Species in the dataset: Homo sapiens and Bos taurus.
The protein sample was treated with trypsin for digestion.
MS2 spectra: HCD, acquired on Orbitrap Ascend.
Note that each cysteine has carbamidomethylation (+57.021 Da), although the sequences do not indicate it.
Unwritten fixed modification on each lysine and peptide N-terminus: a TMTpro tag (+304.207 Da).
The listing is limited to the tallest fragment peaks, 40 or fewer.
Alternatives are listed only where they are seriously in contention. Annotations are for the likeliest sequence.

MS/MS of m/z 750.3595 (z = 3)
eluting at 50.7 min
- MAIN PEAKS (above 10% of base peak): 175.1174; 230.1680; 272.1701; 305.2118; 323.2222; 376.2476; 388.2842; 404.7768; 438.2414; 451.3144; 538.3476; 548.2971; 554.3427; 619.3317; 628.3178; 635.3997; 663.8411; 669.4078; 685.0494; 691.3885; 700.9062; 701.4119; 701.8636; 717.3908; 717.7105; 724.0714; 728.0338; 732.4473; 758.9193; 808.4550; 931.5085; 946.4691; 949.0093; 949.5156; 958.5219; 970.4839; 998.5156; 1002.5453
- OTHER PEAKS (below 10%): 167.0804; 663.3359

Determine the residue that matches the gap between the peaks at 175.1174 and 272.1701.
Observed difference: 97.0527. Matching residue: proline (P). Residue mass: 97.0528.

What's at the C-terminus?
That is arginine (R).

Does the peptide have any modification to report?
Yes, as follows: phosphorylation on S9 and phosphorylation on S12.

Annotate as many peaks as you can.
y1 +R 175.1174, y2 +P 272.1701, b1 +A 376.2476, b2²⁺ +K 404.7768, b5²⁺ +PAM 554.3427, y4-H3PO4 438.2414, b9-H3PO4²⁺ 758.9193, b10-H3PO4²⁺ 808.4550, parent-H3PO4³⁺ 717.7105, tag ion 305.2118

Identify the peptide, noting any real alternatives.
AKPAMPQDS(ph)VPS(ph)PR (strong)

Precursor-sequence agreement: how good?
That is an error of -18.1 ppm, since the calculated m/z is 750.3731.

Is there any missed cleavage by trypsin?
There are none.

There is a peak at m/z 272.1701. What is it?
The signal at m/z 272.1701 is annotated y2: the last 2 residues (PR), charge 1+.

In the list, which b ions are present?
b1, b2 and b5.